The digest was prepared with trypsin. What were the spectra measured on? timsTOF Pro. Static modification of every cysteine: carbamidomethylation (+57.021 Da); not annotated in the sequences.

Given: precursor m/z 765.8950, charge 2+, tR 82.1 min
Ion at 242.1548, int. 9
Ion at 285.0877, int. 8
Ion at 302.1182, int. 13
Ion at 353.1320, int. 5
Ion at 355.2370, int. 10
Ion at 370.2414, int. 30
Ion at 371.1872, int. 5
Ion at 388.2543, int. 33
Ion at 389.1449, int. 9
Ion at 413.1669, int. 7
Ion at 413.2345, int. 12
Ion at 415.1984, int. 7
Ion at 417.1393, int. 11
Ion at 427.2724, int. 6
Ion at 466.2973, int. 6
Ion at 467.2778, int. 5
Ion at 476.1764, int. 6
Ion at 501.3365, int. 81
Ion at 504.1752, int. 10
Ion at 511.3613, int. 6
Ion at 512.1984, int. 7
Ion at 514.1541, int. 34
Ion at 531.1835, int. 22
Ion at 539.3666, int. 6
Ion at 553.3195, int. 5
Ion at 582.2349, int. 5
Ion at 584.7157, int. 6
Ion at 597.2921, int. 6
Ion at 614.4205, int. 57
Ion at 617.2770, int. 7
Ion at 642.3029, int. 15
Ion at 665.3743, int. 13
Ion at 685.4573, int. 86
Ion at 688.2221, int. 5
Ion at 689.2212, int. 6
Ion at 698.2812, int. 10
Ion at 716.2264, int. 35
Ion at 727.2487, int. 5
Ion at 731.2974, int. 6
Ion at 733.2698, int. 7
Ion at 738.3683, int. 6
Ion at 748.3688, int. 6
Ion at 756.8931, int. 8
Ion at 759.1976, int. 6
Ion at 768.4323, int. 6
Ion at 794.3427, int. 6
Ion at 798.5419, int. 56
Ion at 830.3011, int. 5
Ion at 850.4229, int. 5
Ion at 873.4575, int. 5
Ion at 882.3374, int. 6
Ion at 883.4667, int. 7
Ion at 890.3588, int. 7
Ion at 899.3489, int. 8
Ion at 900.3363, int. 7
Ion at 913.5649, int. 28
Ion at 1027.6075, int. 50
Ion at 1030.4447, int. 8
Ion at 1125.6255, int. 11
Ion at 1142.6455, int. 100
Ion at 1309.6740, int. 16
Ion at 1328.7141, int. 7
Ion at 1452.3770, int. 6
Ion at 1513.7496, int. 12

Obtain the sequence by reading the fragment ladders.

The 2+ precursor ion, m/z 765.8950, has neutral mass 1529.775 Da.

The y series is read from the C-terminus and starts from water plus a proton (19.018):
y? 388.2543: +369.2365 = an open gap
y? 501.3365: +113.0822 = L/I
y? 614.4205: +113.0840 = L/I
y? 685.4573: +71.0368 = A
y? 798.5419: +113.0846 = L/I
y? 913.5649: +115.0230 = D
y? 1027.6075: +114.0426 = N
y? 1142.6455: +115.0380 = D
y? 1328.7141: +186.0686 = W
Remainder from the last y ion to MH+: 202.07 = a gap consistent with A + M, or D + S

Reading from the N-terminal end, the b series starts at a proton (1.007):
b? 389.1449: +388.1376 = an open gap
b? 504.1752: +115.0303 = D
b? 1030.4447: +526.2695 = an open gap

Result: <gap 202.07>WDNDLALL<gap 369.2365>, incomplete where a mass is shown. Leu and Ile weigh the same, so both are written L.

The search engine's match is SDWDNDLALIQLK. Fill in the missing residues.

202.07: SD, 202.059 by calculation
369.2365: QLK, 369.238 by calculation
Peptide mass: 1529.773 Da (calculated).

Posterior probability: 99%
Peaks accounted for:
y10	1142.6455
y6	685.4573
y4	501.3365
y5	614.4205
y7	798.5419
y9	1027.6075
y3	388.2543
y3-H2O	370.2414
y8	913.5649
internal DWDN	531.1835
internal DLAL	413.2345
internal DWD	417.1393
b4	504.1752
b3	389.1449
b9	1030.4447
precursor-H2O²⁺	756.8931
b8-H2O	899.3489
y11	1328.7141
b8-NH3	900.3363
a4	476.1764